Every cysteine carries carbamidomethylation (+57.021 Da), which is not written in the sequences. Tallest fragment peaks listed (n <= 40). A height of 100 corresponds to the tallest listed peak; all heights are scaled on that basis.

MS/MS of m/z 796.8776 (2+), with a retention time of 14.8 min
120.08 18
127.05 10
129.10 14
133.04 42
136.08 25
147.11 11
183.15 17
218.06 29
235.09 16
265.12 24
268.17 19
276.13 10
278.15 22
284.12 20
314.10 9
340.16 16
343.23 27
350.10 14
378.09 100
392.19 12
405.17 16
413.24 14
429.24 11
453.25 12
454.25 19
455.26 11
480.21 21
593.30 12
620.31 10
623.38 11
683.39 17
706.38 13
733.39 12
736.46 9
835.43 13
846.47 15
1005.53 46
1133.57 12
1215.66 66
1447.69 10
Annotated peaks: 147.11 (y1 +K), 278.15 (y2 +M), 480.21 (y4 +SD), 593.30 (y5 +L), 706.38 (y6 +L), 835.43 (y7 +E), 1005.53 (y9 +GL), 1215.66 (y11 +PI), 218.06 (b2 +CG), 378.09 (b3 +C), 129.10 (y1-18), 133.04 (a1), 350.10 (a3), 268.17 (int. PIG), 413.24 (int. IGLE), 623.38 (int. PIGLEL)
Proposed peptide: CGCPIGLELLSDMK
ID confidence: very high
Close rivals: none close
Modifications: only the fixed ones
Formula: C66H113N17O22S3
Error: -0.1 ppm
Share of listed intensity explained: 55%
Bonds covered: 9 of 13
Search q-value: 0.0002

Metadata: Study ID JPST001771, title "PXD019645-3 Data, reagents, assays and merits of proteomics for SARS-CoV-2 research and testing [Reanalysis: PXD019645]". Conditions of this sample: material: cells. Protease used: trypsin. The spectra were recorded on Orbitrap Fusion Lumos.